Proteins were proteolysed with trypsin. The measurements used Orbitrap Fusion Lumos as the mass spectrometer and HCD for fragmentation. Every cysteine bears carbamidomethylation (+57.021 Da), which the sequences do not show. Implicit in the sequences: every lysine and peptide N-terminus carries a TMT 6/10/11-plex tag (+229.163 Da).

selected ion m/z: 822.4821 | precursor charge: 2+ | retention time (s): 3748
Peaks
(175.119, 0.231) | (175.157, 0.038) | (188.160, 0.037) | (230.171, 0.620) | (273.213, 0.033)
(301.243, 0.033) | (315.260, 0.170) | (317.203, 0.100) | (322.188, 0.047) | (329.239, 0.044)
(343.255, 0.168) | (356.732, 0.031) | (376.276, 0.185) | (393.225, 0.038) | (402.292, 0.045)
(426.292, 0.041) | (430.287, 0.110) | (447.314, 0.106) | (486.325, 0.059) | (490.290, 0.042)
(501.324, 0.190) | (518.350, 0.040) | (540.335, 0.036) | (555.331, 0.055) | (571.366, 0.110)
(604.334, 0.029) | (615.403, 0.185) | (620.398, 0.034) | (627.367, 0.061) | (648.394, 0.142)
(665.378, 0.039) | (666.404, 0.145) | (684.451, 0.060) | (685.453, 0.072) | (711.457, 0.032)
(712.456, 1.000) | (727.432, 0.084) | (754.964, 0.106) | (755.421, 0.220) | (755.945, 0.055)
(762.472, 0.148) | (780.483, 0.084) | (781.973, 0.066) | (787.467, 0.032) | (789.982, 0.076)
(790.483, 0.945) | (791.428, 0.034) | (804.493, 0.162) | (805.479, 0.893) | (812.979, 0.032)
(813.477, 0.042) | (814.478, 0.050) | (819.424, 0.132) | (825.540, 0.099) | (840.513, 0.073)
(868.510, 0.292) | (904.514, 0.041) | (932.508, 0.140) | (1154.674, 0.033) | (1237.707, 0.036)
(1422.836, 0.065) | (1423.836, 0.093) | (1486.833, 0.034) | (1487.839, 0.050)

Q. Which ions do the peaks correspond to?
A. y1 +K (376.28), y2 +A (447.31), y3 +A (518.35), y4 +P (615.40), y5 +P (712.46), y5^2+ (356.73), y6 +L (825.54), y9 +NSQ (1154.67), b1 +L (343.26), b2 +M[Oxidation] (490.29), b3 +N (604.33), b5 +SQ (819.42), b6 +L (932.51), y2-NH3 (430.29), y3-NH3 (501.32), y10-CH4SO (1237.71), b2-CH4SO (426.29), b3-CH4SO (540.34), b4-CH4SO (627.37), b5-CH4SO (755.42), b6-CH4SO (868.51), a1 (315.26), a5 (791.43), a6 (904.51), prec-CH4SO^2+ (790.48), prec-H2O^2+ (813.48), cleaved tag (230.17)

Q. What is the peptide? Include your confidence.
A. LM[Oxidation]NSQLPPAAK (firm, 99%)

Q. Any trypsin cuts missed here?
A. No site was missed.

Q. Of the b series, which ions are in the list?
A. b1, b2, b3, b5 and b6.

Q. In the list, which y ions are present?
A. y1, y2, y3, y4, y5, y6 and y9.